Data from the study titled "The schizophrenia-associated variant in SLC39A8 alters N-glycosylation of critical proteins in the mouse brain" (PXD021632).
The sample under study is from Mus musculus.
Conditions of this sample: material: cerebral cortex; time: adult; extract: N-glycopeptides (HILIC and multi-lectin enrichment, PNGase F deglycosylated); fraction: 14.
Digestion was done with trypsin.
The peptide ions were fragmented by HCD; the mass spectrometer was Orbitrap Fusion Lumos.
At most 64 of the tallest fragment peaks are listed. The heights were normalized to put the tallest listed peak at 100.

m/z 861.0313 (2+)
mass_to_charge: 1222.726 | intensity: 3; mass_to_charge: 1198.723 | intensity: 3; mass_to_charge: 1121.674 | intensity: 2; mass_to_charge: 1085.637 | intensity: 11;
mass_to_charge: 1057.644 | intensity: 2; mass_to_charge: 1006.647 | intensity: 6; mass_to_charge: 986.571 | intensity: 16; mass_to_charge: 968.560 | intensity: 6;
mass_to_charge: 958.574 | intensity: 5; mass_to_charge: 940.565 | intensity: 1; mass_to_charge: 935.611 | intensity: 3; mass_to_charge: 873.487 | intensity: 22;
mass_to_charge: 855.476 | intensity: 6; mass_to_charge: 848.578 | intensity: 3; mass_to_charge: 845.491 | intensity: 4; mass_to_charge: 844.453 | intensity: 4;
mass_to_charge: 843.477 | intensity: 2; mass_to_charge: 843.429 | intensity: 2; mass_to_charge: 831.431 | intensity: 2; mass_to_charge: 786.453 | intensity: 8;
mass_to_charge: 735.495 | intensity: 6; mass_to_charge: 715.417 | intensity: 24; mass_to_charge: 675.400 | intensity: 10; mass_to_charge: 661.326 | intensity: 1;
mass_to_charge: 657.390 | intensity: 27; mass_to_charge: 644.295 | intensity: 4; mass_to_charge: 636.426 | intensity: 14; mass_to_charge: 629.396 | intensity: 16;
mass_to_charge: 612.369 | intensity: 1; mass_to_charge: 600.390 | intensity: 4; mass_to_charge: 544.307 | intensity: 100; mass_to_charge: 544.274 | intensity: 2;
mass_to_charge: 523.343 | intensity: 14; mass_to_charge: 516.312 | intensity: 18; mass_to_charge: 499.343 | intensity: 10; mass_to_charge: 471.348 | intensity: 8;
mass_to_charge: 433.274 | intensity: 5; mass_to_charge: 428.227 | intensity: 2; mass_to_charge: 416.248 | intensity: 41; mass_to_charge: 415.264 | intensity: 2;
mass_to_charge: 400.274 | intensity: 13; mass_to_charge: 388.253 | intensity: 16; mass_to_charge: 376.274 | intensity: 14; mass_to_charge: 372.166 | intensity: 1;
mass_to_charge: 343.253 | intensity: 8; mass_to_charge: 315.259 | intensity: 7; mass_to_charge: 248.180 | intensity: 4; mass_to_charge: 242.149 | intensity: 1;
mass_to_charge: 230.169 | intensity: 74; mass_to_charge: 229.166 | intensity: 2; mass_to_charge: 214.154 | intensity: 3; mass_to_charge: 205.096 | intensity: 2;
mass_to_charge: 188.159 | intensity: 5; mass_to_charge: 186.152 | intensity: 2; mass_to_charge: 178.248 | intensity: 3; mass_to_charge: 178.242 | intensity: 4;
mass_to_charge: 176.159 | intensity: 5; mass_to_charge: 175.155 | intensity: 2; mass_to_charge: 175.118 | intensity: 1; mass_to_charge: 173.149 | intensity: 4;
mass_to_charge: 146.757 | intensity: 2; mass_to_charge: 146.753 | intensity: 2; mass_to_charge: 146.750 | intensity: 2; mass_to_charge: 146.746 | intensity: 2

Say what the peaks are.
y1+ (376.274); y2+ (523.343); y3+ (636.426); y4+ (735.495); y5+ (848.578); y6+ (935.611); y7+ (1006.647); y8+ (1121.674); y9+ (1222.726); b1+ (343.253); b2+ (400.274); b3+ (499.343); b4+ (600.390); b5+ (715.417); b6+ (786.453); b7+ (873.487); b8+ (986.571); b9+ (1085.637); b10+ (1198.723); b7-H2O+ (855.476); b8-H2O+ (968.560); a1+ (315.259); a3+ (471.348); a7+ (845.491); a8+ (958.574); a9+ (1057.644); whole tag (230.169)

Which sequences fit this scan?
{"(+229.16)-LGVTN(+0.98)ASLVLFK(+229.16)": "99%"}

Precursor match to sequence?
The calculated m/z comes out at 861.0343, for an error of -3.5 ppm.